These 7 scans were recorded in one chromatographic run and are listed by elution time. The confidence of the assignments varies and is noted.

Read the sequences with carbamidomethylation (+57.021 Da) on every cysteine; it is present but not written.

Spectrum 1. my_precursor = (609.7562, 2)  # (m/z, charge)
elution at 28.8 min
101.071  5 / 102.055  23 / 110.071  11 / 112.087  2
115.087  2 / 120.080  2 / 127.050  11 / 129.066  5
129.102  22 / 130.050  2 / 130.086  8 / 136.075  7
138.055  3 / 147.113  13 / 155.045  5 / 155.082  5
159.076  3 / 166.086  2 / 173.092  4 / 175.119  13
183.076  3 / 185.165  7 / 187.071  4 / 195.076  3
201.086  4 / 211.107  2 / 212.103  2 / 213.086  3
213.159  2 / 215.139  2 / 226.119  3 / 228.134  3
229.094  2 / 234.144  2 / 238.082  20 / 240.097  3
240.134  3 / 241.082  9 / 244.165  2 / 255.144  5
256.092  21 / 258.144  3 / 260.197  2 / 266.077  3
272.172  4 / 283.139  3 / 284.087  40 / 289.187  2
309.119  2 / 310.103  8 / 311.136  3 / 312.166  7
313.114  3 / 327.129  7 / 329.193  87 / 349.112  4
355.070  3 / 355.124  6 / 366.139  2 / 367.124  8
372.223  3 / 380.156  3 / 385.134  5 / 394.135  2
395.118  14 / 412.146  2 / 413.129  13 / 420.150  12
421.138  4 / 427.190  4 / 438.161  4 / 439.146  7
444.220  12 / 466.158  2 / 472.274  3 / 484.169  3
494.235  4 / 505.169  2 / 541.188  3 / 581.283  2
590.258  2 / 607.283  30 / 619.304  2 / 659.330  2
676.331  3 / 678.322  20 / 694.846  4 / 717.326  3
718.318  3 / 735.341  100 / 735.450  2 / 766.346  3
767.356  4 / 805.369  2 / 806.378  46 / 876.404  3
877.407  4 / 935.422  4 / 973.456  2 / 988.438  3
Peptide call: D[Dehydrated]GEEAGAYDGPR
Assignment confidence: 0.85
Also possible: none close
Peak annotations:
101.071 internal AG-CO
102.055 imm E
112.087 imm R-NH3
127.050 a2
129.066 internal AG
136.075 imm Y
155.045 b2
155.082 internal GP
159.076 internal GE-CO
173.092 internal EA-CO
175.119 y1
183.076 internal EA-H2O
187.071 internal GE
201.086 internal EA
255.144 y2-NH3
256.092 a3
266.077 b3-H2O
272.172 y2
284.087 b3
312.166 y3-NH3
329.193 y3
385.134 a4
395.118 b4-H2O
413.129 b4
427.190 y4-NH3
444.220 y4
466.158 b5-H2O
484.169 b5
541.188 b6
590.258 y5-NH3
607.283 y5
678.322 y6
717.326 y7-H2O
718.318 y7-NH3
735.341 y7
806.378 y8
935.422 y9

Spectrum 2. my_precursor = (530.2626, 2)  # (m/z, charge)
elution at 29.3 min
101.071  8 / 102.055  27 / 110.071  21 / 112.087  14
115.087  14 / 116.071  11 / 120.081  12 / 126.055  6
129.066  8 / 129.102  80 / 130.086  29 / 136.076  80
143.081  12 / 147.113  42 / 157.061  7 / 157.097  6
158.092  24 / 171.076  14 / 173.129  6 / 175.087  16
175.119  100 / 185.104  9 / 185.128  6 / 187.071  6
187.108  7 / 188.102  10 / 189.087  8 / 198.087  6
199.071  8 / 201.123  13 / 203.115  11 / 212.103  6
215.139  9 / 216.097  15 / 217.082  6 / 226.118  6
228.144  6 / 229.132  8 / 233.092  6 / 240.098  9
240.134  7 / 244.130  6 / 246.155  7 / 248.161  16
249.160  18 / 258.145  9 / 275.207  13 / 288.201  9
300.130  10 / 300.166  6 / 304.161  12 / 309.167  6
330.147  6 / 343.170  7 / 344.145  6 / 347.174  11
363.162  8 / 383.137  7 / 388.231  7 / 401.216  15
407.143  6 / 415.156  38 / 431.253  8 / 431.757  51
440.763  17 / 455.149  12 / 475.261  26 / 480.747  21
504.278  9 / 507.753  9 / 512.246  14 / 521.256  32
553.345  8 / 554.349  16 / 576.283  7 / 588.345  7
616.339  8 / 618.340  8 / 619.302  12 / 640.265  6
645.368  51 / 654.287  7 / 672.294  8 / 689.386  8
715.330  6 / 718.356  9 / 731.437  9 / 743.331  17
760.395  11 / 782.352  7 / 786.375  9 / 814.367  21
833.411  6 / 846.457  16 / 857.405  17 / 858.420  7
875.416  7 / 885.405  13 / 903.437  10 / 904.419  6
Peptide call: [Formyl]-RDDGLSAAAR
Assignment confidence: 0.80
Also possible: none close
Peak annotations:
112.087 imm R-NH3
158.092 y1-NH3
175.119 y1
185.104 b1
228.144 y2-H2O
229.132 y2-NH3
240.134 internal GLS-H2O
246.155 y2
258.145 internal GLS
300.130 b2
300.166 y3-NH3
363.162 b7-H2O 2+
388.231 y4
415.156 b3
455.149 b4-NH3
475.261 y5
521.256 prec-H2O 2+
588.345 y6
645.368 y7
654.287 b6-H2O
672.294 b6
743.331 b7
760.395 y8
786.375 a8
814.367 b8
857.405 y9-H2O
875.416 y9
885.405 b9

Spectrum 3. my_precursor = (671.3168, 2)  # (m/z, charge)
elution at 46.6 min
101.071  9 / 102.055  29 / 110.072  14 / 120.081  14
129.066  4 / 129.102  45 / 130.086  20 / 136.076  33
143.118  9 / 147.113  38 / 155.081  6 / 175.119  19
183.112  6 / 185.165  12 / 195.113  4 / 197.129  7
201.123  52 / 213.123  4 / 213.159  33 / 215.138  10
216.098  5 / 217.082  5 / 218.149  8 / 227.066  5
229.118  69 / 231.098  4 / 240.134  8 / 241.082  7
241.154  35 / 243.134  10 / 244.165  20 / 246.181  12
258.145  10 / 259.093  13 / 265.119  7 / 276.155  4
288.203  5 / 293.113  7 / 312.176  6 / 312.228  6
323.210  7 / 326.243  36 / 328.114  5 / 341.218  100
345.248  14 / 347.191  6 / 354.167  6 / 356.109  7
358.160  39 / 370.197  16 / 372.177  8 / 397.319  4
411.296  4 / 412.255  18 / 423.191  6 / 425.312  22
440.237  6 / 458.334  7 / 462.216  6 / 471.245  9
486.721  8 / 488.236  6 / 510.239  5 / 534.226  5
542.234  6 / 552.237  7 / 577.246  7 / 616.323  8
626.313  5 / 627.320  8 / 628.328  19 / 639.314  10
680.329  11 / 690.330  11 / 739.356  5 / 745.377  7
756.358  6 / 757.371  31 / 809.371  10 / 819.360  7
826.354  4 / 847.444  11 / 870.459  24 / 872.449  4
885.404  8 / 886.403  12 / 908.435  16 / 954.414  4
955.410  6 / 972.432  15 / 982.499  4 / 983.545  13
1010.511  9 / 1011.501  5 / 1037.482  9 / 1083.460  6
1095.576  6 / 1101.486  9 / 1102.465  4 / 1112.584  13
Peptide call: [Formyl]-IVEYEKEM[Oxidation]EK
Assignment confidence: 0.90
Also possible: none close
Peak annotations:
102.055 imm E
129.102 y1-H2O
130.086 y1-NH3
136.076 imm Y
147.113 y1
213.159 a2
241.154 b2
258.145 y2-H2O
276.155 y2
370.197 b3
423.191 y3
486.721 y7 2+
488.236 y4-CH4SO
534.226 y4-H2O
542.234 y8-H2O 2+
552.237 y4
639.314 prec-CH4SO 2+
680.329 y5
745.377 y6-CH4SO
809.371 y6
908.435 y7-CH4SO
955.410 y7-NH3
972.432 y7
1037.482 y8-CH4SO
1083.460 y8-H2O
1101.486 y8

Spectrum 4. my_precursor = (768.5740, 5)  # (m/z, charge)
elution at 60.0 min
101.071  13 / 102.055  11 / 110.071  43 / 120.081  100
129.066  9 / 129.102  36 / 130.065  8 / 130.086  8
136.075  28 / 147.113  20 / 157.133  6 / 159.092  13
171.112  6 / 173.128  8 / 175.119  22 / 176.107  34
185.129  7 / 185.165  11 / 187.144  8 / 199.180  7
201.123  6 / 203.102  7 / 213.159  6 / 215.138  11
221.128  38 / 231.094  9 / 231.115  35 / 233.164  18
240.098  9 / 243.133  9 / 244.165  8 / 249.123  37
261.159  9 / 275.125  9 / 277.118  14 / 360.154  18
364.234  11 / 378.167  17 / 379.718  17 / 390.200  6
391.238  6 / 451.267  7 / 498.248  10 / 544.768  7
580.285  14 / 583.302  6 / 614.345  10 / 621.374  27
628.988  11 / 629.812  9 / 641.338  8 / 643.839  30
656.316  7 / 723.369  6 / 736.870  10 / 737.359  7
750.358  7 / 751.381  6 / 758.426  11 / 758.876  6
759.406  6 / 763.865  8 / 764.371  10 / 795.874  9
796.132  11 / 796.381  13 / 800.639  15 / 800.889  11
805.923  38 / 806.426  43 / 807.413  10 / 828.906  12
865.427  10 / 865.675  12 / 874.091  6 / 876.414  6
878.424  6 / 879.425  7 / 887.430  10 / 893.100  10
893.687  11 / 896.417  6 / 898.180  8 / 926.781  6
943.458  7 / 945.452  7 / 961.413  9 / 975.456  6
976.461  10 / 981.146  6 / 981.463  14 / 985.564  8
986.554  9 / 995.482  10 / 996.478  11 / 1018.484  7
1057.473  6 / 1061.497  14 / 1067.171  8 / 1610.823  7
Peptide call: FTEFIEQYTGHVQQQDHHPSQQGQGGLHGIYLR as its M+3 isotope
Assignment confidence: 0.70
Also possible: FTEFIEQ[Deamidated]YTGHVQQQDHHPSQQGQGGLHGIYLR as its M+2 isotope (prob. 0.05)
A deamidated peptide is hard to tell from a heavier isotope of the unmodified one.
Peak annotations, taking the likeliest candidate:
101.071 imm Q
102.055 imm E
110.071 imm H
120.081 imm F
136.075 imm Y
175.119 y1
221.128 a2
231.115 b2-H2O
249.123 b2
360.154 b3-H2O
378.167 b3
379.718 y6 2+
390.200 internal EFI
451.267 y3
583.302 y16 3+
621.374 y5
628.988 y17 3+
641.338 y12-NH3 2+
758.426 y6
764.371 prec-H2O 5+
805.923 y15 2+
806.426 y15 2+ M+1
874.091 y23 3+
893.100 y24 3+
926.781 y25 3+
976.461 b16 2+
981.146 y26 3+
985.564 y9
1610.823 y15

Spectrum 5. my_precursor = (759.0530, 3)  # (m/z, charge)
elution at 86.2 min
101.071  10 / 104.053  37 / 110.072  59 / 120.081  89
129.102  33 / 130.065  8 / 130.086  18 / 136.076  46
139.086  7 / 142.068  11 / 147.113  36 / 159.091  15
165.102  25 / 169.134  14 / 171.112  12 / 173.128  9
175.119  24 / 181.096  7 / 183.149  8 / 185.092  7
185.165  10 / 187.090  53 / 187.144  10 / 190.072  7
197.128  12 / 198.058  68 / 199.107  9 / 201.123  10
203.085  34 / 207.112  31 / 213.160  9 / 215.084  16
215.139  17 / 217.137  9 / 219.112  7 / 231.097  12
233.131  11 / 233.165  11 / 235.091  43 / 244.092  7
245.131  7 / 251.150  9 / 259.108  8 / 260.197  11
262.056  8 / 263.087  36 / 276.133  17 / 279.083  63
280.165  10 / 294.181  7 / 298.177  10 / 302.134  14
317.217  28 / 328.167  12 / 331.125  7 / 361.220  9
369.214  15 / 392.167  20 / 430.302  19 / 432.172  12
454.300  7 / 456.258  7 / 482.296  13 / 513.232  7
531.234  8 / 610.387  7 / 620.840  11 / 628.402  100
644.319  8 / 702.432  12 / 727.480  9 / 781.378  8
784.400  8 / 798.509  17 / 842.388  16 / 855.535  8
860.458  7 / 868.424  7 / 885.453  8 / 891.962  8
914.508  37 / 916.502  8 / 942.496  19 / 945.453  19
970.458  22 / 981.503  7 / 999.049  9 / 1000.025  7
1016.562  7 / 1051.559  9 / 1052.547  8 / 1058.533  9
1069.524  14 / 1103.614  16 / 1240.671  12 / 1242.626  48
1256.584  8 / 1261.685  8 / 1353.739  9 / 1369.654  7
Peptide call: MM[Oxidation]ITSQDVLHSW[Dioxidation]AVPTLGLK
Assignment confidence: 0.75
Also possible: M[Oxidation]MITSQDVLHSW[Dioxidation]AVPTLGLK (prob. 0.15)
The doubt is over which residue is modified.
Peak annotations, taking the likeliest candidate:
101.071 imm Q
104.053 imm M
110.072 imm H
129.102 y1-H2O
130.086 y1-NH3
147.113 y1
159.091 imm W
215.084 b2-CH4SO
260.197 y2
279.083 b2
280.165 internal VPT-H2O
298.177 internal VPT
317.217 y3
328.167 b3-CH4SO
331.125 internal SQD
369.214 internal AVPT
392.167 b3
430.302 y4
432.172 internal TSQD
482.296 internal PTLGL
610.387 y6-H2O
620.840 y11 2+
628.402 y6
727.480 y7
798.509 y8
891.962 y16 2+
942.496 y17 2+
999.049 y18 2+
1016.562 y9
1103.614 y10
1240.671 y11
1353.739 y12

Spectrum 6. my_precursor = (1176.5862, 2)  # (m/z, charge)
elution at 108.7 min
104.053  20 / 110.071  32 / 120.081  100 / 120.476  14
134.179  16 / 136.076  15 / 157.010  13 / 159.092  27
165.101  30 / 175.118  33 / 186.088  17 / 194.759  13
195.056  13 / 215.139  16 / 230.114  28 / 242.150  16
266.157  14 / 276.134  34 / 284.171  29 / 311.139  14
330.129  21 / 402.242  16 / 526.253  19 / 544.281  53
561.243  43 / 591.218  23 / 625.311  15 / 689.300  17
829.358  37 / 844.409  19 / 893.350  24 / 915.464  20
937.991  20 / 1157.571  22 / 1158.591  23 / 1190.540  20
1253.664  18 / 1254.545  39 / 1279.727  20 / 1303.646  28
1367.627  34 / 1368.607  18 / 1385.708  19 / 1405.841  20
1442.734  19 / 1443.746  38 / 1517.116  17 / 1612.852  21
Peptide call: TLEEAVNNIITFLGM[Oxidation]QPCER as its M+1 isotope
Assignment confidence: 0.70
Also possible: TLEEAVN[Deamidated]NIITFLGM[Oxidation]QPCER (prob. 0.05)
A deamidated peptide is hard to tell from a heavier isotope of the unmodified one.
Peak annotations, taking the likeliest candidate:
104.053 imm M
120.081 imm F
175.118 y1
215.139 b2
330.129 internal EEA
526.253 b5-H2O
561.243 y4
625.311 b6-H2O
689.300 y5
829.358 y7-CH4SO
893.350 y7
1254.545 y10
1303.646 y11-CH4SO
1367.627 y11

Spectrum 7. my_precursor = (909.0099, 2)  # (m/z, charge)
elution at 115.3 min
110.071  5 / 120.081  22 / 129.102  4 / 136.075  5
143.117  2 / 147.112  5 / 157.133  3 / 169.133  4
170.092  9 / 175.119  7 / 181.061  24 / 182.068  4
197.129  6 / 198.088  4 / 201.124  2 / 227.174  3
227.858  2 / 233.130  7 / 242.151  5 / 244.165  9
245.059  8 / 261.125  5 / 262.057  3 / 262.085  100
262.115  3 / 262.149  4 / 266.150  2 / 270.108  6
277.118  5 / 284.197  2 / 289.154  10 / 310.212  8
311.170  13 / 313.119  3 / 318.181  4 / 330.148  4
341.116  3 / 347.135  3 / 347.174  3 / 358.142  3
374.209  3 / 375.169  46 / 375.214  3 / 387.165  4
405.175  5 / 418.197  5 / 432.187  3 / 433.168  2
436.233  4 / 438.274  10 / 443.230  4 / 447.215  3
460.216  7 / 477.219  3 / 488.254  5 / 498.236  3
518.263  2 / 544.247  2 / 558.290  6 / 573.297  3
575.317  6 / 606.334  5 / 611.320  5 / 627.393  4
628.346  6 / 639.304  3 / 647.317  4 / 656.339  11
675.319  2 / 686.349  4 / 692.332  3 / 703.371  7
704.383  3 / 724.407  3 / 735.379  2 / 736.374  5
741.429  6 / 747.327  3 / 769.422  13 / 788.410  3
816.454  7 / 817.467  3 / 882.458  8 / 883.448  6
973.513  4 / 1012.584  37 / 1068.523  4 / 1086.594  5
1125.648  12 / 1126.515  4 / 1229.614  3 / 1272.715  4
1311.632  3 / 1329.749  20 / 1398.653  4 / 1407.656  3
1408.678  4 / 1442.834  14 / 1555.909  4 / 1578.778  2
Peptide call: NM[Oxidation]ILGFLPVLQW[Dioxidation]LPK
Assignment confidence: 0.90
Also possible: none close
Peak annotations:
120.081 imm F
129.102 y1-H2O
147.112 y1
169.133 internal PV-CO
197.129 internal PV
198.088 b2-CH4SO
227.174 internal IL
233.130 internal M[Oxidation]I-CO
242.151 internal LQ
244.165 y2
245.059 b2-NH3
261.125 internal M[Oxidation]I
262.085 b2
284.197 internal ILG
310.212 internal LPV
311.170 b3-CH4SO
318.181 internal LGF
347.135 internal QW[Dioxidation]
347.174 a3
358.142 b3-NH3
374.209 internal M[Oxidation]IL
375.169 b3
460.216 internal LQW[Dioxidation]
488.254 b4
558.290 y4-NH3
573.297 internal LQW[Dioxidation]L
575.317 y4
628.346 y10-NH3 2+
656.339 internal PVLQW[Dioxidation]
675.319 b6-NH3
686.349 y5-NH3
692.332 b6
703.371 y5
741.429 b7-CH4SO
769.422 internal PVLQW[Dioxidation]L
788.410 b7-NH3
816.454 y6
1012.584 y8
1125.648 y9
1272.715 y10
1329.749 y11
1442.834 y12
1555.909 y13

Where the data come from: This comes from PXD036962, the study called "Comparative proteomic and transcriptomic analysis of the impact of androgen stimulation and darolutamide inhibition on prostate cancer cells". Species: Homo sapiens. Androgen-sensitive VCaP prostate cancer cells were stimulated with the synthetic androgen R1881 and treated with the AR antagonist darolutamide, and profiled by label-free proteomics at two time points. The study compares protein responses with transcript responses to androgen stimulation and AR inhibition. The sample: strain: VCaP; material: prostate cancer cell line. Proteins were digested with trypsin. Spectra were acquired by HCD fragmentation; the instrument was Q Exactive Plus.